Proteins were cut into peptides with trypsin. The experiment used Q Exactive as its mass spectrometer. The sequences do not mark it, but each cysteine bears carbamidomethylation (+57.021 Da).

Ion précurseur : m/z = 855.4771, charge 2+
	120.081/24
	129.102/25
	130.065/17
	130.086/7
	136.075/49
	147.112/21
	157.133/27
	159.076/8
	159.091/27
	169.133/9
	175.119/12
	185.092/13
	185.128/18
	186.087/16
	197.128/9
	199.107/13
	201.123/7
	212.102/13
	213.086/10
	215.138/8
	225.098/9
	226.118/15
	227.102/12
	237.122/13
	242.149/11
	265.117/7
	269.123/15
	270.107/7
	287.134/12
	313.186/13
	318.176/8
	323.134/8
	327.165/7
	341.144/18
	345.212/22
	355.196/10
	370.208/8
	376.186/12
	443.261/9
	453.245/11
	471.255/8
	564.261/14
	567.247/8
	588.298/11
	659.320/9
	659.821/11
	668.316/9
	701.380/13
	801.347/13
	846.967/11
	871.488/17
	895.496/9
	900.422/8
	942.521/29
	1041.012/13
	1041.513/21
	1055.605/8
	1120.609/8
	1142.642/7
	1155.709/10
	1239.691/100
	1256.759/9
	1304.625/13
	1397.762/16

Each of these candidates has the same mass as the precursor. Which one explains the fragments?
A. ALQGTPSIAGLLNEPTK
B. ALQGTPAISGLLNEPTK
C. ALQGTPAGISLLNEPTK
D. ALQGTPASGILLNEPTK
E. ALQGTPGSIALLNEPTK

A

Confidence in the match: confident, 99%
Marked peaks:
129.102,y(1)-H2O
130.086,y(1)-NH3
147.112,y(1)
157.133,a(2)
185.128,b(2)
242.149,internal-IAG
269.123,internal-QGT-H2O
287.134,internal-QGT
313.186,b(3)
323.134,internal-NEP-H2O
341.144,internal-NEP
345.212,y(3)
370.208,b(4)
443.261,a(5)
453.245,b(5)-H2O
471.255,b(5)
588.298,y(5)
701.380,y(6)
846.967,precursor-NH3++
871.488,y(8)
942.521,y(9)
1055.605,y(10)
1142.642,y(11)
1239.691,y(12)
1397.762,y(14)